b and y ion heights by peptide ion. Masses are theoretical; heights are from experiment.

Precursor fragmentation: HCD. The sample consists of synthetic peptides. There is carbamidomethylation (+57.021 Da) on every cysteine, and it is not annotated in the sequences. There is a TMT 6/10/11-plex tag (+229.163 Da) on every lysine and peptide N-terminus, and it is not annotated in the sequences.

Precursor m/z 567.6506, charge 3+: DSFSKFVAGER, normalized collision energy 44
m/z=175.119 height=1000 id=y1;
m/z=304.162 height=40 id=y2;
m/z=345.197 height=390 id=b1;
m/z=361.183 height=100 id=y3;
m/z=432.220 height=320 id=y4;
m/z=512.297 height=420 id=b5^2+;
m/z=518.311 height=20 id=y7^2+;
m/z=531.289 height=80 id=y5;
m/z=561.827 height=30 id=y8^2+;
m/z=579.298 height=110 id=b3;
m/z=585.832 height=240 id=b6^2+;
m/z=635.366 height=100 id=b7^2+;
m/z=666.330 height=80 id=b4;
m/z=670.884 height=40 id=b8^2+;
m/z=678.357 height=80 id=y6;
m/z=678.877 height=100 id=y10^2+;
m/z=699.395 height=20 id=b9^2+;
m/z=763.916 height=40 id=b10^2+

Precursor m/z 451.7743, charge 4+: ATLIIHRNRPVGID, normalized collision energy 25
m/z=134.045 height=307 id=y1;
m/z=301.207 height=23 id=b1;
m/z=402.255 height=182 id=b2;
m/z=430.586 height=57 id=y11^3+;
m/z=500.982 height=23 id=b11^3+;
m/z=515.339 height=307 id=b3;
m/z=519.990 height=568 id=b12^3+;
m/z=532.291 height=114 id=y9^2+;
m/z=557.684 height=1000 id=b13^3+;
m/z=588.833 height=432 id=y10^2+;
m/z=628.423 height=57 id=b4;
m/z=645.375 height=216 id=y11^2+;
m/z=701.917 height=23 id=y12^2+

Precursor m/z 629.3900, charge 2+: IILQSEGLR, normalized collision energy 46
m/z=175.119 height=1000 id=y1;
m/z=288.203 height=60 id=y2;
m/z=343.254 height=920 id=b1;
m/z=345.224 height=530 id=y3;
m/z=456.338 height=910 id=b2;
m/z=458.267 height=40 id=y8^2+;
m/z=474.267 height=50 id=y4;
m/z=561.299 height=110 id=y5;
m/z=569.422 height=500 id=b3;
m/z=689.358 height=70 id=y6;
m/z=697.481 height=240 id=b4;
m/z=784.513 height=90 id=b5;
m/z=802.442 height=150 id=y7;
m/z=913.556 height=50 id=b6;
m/z=915.526 height=180 id=y8;
m/z=970.577 height=40 id=b7

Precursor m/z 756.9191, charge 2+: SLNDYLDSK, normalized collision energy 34
m/z=317.202 height=300 id=b1;
m/z=376.276 height=150 id=y1;
m/z=430.286 height=180 id=b2;
m/z=463.308 height=1000 id=y2;
m/z=544.329 height=130 id=b3;
m/z=578.335 height=220 id=y3;
m/z=659.356 height=800 id=b4;
m/z=691.419 height=150 id=y4;
m/z=822.419 height=160 id=b5;
m/z=854.482 height=370 id=y5;
m/z=935.504 height=110 id=b6;
m/z=969.509 height=80 id=y6;
m/z=1050.531 height=400 id=b7;
m/z=1083.552 height=90 id=y7;
m/z=1137.562 height=40 id=b8;
m/z=1196.636 height=50 id=y8

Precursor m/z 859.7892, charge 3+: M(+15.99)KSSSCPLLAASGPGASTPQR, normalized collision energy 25
m/z=175.119 height=25 id=y1;
m/z=400.230 height=100 id=y3;
m/z=407.214 height=100 id=y8^2+;
m/z=435.725 height=50 id=y9^2+;
m/z=479.241 height=25 id=y10^2+;
m/z=498.283 height=50 id=b5^2+;
m/z=501.278 height=50 id=y4;
m/z=514.760 height=25 id=y11^2+;
m/z=550.278 height=25 id=y12^2+;
m/z=578.299 height=275 id=b6^2+;
m/z=588.310 height=100 id=y5;
m/z=606.820 height=25 id=y13^2+;
m/z=626.825 height=25 id=b7^2+;
m/z=659.347 height=25 id=y6;
m/z=683.367 height=525 id=b8^2+;
m/z=711.889 height=100 id=y15^2+;
m/z=716.369 height=25 id=y7;
m/z=739.909 height=1000 id=b9^2+;
m/z=775.428 height=825 id=b10^2+;
m/z=810.946 height=725 id=b11^2+;
m/z=813.421 height=500 id=y8;
m/z=854.462 height=700 id=b12^2+;
m/z=870.443 height=475 id=y9;
m/z=882.973 height=400 id=b13^2+;
m/z=957.475 height=575 id=y10;
m/z=960.010 height=50 id=b15^2+;
m/z=995.529 height=100 id=b16^2+;
m/z=1028.512 height=500 id=y11;
m/z=1039.045 height=75 id=b17^2+;
m/z=1089.569 height=75 id=b18^2+;
m/z=1099.549 height=625 id=y12;
m/z=1155.590 height=75 id=b6;
m/z=1212.633 height=250 id=y13;
m/z=1325.717 height=25 id=y14;
m/z=1365.727 height=25 id=b8;
m/z=1422.770 height=100 id=y15

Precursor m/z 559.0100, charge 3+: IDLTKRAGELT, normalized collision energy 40
m/z=120.066 height=220 id=y1;
m/z=233.150 height=120 id=y2;
m/z=343.254 height=240 id=b1;
m/z=458.281 height=1000 id=b2;
m/z=502.309 height=70 id=y7^2+;
m/z=515.339 height=230 id=b5^2+;
m/z=552.832 height=40 id=y8^2+;
m/z=571.365 height=210 id=b3;
m/z=609.374 height=550 id=y9^2+;
m/z=646.352 height=40 id=y6;
m/z=657.419 height=20 id=b8^2+;
m/z=666.888 height=190 id=y10^2+;
m/z=672.413 height=60 id=b4;
m/z=721.940 height=70 id=b9^2+;
m/z=1104.657 height=20 id=y8;
m/z=1332.768 height=10 id=y10

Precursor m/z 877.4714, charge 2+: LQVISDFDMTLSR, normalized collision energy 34
m/z=175.119 height=350 id=y1;
m/z=343.254 height=710 id=b1;
m/z=471.313 height=660 id=b2;
m/z=476.283 height=110 id=y4;
m/z=570.381 height=550 id=b3;
m/z=607.323 height=1000 id=y5;
m/z=683.465 height=440 id=b4;
m/z=770.497 height=90 id=b5;
m/z=869.419 height=870 id=y7;
m/z=885.524 height=540 id=b6;
m/z=1032.593 height=100 id=b7;
m/z=1071.478 height=300 id=y9;
m/z=1147.620 height=460 id=b8;
m/z=1184.562 height=300 id=y10;
m/z=1283.630 height=210 id=y11;
m/z=1379.708 height=90 id=b10;
m/z=1411.689 height=280 id=y12

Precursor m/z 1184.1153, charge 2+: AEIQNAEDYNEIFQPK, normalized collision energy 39
m/z=301.207 height=120 id=b1;
m/z=376.276 height=170 id=y1;
m/z=430.250 height=480 id=b2;
m/z=473.328 height=1000 id=y2;
m/z=543.334 height=230 id=b3;
m/z=601.387 height=50 id=y3;
m/z=671.393 height=240 id=b4;
m/z=748.456 height=140 id=y4;
m/z=785.435 height=190 id=b5;
m/z=856.473 height=100 id=b6;
m/z=861.540 height=30 id=y5;
m/z=985.515 height=130 id=b7;
m/z=990.582 height=30 id=y6;
m/z=1100.542 height=240 id=b8;
m/z=1263.605 height=60 id=b9;
m/z=1267.688 height=30 id=y8;
m/z=1377.648 height=40 id=b10;
m/z=1506.691 height=100 id=b11;
m/z=1619.775 height=20 id=b12

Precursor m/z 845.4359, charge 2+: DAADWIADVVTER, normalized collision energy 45
m/z=175.119 height=590 id=y1;
m/z=304.162 height=90 id=y2;
m/z=345.197 height=610 id=b1;
m/z=405.209 height=80 id=y3;
m/z=416.234 height=240 id=b2;
m/z=487.271 height=190 id=b3;
m/z=504.278 height=80 id=y4;
m/z=602.298 height=1000 id=b4;
m/z=603.346 height=430 id=y5;
m/z=718.373 height=30 id=y6;
m/z=788.378 height=350 id=b5;
m/z=901.462 height=50 id=b6;
m/z=902.494 height=40 id=y8;
m/z=972.499 height=20 id=b7;
m/z=1087.526 height=100 id=b8;
m/z=1088.573 height=110 id=y9;
m/z=1345.675 height=20 id=y12

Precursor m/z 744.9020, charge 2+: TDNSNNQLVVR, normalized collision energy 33
m/z=175.119 height=844 id=y1;
m/z=274.187 height=156 id=y2;
m/z=331.218 height=260 id=b1;
m/z=373.256 height=52 id=y3;
m/z=446.245 height=948 id=b2;
m/z=560.288 height=221 id=b3;
m/z=614.398 height=65 id=y5;
m/z=647.320 height=143 id=b4;
m/z=728.441 height=65 id=y6;
m/z=761.363 height=234 id=b5;
m/z=842.484 height=117 id=y7;
m/z=875.406 height=234 id=b6;
m/z=929.516 height=221 id=y8;
m/z=1003.464 height=493 id=b7;
m/z=1043.559 height=1000 id=y9;
m/z=1116.548 height=480 id=b8;
m/z=1158.586 height=364 id=y10;
m/z=1215.617 height=403 id=b9;
m/z=1314.685 height=325 id=b10

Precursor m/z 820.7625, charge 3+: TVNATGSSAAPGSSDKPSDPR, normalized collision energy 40
m/z=175.119 height=230 id=y1;
m/z=272.172 height=1000 id=y2;
m/z=331.218 height=100 id=b1;
m/z=430.286 height=60 id=b2;
m/z=544.329 height=90 id=b3;
m/z=615.366 height=80 id=b4;
m/z=716.414 height=40 id=b5;
m/z=773.435 height=50 id=b6;
m/z=860.468 height=40 id=b7;
m/z=947.500 height=50 id=b8;
m/z=1018.537 height=60 id=b9;
m/z=1089.574 height=50 id=b10;
m/z=1095.058 height=30 id=b19^2+;
m/z=1371.707 height=10 id=y11;
m/z=1532.739 height=10 id=b15